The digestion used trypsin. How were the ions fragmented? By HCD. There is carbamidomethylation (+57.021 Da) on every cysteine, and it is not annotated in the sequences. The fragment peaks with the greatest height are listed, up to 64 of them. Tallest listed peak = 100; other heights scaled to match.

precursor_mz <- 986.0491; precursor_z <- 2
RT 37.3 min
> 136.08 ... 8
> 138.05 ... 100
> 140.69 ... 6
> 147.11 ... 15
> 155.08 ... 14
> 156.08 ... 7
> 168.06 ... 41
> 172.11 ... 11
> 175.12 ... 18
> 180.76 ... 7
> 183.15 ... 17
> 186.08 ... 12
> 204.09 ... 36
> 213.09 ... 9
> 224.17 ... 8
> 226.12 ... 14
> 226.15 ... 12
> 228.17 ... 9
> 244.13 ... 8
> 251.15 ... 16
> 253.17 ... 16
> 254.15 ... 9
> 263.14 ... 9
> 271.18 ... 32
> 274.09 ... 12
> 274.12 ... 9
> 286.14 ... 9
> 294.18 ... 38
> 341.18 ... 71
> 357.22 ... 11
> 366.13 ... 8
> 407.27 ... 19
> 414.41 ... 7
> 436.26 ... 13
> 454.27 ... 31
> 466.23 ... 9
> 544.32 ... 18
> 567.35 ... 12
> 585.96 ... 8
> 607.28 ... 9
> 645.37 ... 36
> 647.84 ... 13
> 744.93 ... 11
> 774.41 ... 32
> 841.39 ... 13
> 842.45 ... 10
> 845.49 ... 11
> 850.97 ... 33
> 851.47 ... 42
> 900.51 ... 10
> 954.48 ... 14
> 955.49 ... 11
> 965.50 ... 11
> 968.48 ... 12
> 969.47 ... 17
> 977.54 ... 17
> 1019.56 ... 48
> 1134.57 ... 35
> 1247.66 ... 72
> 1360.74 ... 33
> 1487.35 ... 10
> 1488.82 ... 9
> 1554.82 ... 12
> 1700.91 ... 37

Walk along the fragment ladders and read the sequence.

The precursor appears at m/z 986.0491 with charge 2+; its neutral mass is 1970.084 Da.

y ladder (C-terminus first), start = water + proton (19.018):
y1 147.11: +128.09 = K
y2 294.18: +147.07 = F
y3 407.27: +113.09 = L/I
y4 544.32: +137.05 = H
y5 645.37: +101.05 = T
y7 845.49: +200.12 = possibly L/I + S, or T + V
y9 1019.56: +174.07 = a mass that would fit S + S
y10 1134.57: +115.01 = D
y11 1247.66: +113.09 = L/I
y12 1360.74: +113.08 = L/I
y13 1488.82: +128.08 = K
y15 1700.91: +212.09 = possibly D + P
What remains between the final y ion and the whole peptide (MH+)? 270.18 = a gap of unknown composition

Beginning at a proton (1.007), read the b ions from the N-terminus:
b1 172.11: +171.10 = K with the terminal +43.01
b2 271.18: +99.07 = V

Partial sequence: [+43.0058]-KV<212.09>KLLD<174.07><200.12>THLFK. L = Leu or Ile.

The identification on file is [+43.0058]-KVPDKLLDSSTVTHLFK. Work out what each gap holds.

- PD: calculated 212.080, observed 212.09
- SS: calculated 174.064, observed 174.07
- TV: calculated 200.116, observed 200.12
Its calculated mass is 1970.084 Da, and the precursor gives 1970.084.

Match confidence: 0.99
Fragment annotation: [(147.11, "y1"), (294.18, "y2"), (407.27, "y3"), (544.32, "y4"), (645.37, "y5"), (845.49, "y7"), (1019.56, "y9"), (1134.57, "y10"), (1247.66, "y11"), (1360.74, "y12"), (1488.82, "y13"), (744.93, "y13(2+)"), (1700.91, "y15"), (850.97, "y15(2+)"), (900.51, "y16(2+)"), (172.11, "b1"), (271.18, "b2"), (842.45, "y15-NH3(2+)"), (253.17, "b2-H2O"), (254.15, "b2-NH3"), (466.23, "b4-NH3"), (774.41, "b14-NH3(2+)"), (977.54, "precursor-NH3(2+)"), (213.09, "int. PD"), (244.13, "int. DK"), (251.15, "int. HL"), (341.18, "int. PDK"), (454.27, "int. PDKL"), (567.35, "int. PDKLL"), (851.47, "y15(2+) iso1")]